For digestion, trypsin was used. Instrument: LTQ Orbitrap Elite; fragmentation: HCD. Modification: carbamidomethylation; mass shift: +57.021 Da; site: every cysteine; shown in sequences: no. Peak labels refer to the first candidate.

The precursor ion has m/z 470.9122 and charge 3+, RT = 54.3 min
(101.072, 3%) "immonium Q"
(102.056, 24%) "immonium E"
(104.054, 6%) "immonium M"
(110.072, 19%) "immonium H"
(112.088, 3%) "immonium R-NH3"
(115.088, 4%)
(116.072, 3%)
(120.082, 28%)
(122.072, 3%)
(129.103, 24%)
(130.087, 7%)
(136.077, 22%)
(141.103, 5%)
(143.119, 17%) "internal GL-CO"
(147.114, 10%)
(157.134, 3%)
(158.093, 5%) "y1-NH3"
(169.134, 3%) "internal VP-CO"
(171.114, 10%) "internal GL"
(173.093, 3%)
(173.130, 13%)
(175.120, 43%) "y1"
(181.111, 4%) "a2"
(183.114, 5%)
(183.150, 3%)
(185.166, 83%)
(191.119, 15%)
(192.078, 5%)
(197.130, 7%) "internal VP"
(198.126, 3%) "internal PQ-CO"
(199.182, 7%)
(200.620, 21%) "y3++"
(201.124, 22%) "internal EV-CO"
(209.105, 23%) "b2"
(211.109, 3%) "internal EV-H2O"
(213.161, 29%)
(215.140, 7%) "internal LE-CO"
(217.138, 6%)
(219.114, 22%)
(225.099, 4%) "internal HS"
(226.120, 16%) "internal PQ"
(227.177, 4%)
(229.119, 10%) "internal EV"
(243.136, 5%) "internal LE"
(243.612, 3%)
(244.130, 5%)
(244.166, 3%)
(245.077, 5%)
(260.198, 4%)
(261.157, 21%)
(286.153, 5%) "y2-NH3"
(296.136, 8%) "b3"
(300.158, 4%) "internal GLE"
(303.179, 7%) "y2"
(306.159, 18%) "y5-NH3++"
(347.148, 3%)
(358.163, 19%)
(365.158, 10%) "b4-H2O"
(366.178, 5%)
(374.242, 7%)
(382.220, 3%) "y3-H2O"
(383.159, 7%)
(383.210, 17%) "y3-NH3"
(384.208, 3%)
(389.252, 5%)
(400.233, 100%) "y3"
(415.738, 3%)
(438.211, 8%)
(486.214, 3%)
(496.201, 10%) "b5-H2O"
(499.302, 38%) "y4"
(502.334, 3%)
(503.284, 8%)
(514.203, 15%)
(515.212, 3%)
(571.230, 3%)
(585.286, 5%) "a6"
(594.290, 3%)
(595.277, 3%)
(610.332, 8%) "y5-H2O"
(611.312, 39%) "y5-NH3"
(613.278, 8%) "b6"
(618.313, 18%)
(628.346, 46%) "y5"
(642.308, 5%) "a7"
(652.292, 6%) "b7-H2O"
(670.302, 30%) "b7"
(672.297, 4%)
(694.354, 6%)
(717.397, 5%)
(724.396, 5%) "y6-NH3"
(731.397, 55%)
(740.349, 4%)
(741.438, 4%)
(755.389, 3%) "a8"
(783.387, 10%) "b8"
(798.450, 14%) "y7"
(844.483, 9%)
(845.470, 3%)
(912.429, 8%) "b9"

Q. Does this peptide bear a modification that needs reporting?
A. Negative.

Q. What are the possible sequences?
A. AHSSMVGLEVPQR, probability 0.99